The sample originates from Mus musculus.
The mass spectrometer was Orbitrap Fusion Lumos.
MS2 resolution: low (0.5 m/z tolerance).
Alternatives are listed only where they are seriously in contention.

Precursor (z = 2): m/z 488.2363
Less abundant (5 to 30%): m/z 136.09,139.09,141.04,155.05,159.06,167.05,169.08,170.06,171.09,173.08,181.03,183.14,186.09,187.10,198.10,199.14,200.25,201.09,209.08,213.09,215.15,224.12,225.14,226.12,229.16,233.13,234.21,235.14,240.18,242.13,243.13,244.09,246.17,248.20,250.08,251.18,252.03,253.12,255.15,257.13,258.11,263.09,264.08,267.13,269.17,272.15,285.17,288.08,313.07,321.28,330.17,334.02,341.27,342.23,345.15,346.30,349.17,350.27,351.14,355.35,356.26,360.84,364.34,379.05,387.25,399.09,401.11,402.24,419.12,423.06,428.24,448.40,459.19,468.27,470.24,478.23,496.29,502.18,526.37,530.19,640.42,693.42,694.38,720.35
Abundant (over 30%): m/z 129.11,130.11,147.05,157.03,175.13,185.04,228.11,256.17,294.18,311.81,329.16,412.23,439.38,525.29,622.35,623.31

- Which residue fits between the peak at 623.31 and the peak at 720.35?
  That is a gap of 97.04, so it matches proline (P) (residue mass 97.05).

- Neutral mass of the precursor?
  974.458 Da. Working: subtract the proton mass 1.00728 from the m/z, then multiply by 2.

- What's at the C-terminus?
  Arginine, R.

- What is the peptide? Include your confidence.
    GTPPLT(+79.97)PGR [0.99]

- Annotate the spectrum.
  175.13: y1
329.16: y3
623.31: y5
720.35: y6
159.06: b2
256.17: b3
157.03: y1-H2O
412.23: y4-H3PO4
525.29: y5-H3PO4
622.35: y6-H3PO4
141.04: b2-H2O
228.11: a3
439.38: parent-H3PO4^2
526.37: y5-H3PO4 M+1

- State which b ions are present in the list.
  b2 and b3.

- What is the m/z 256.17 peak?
  The ion at m/z 256.17 is b3, corresponding to the first 3 residues (GTP), charge 1+.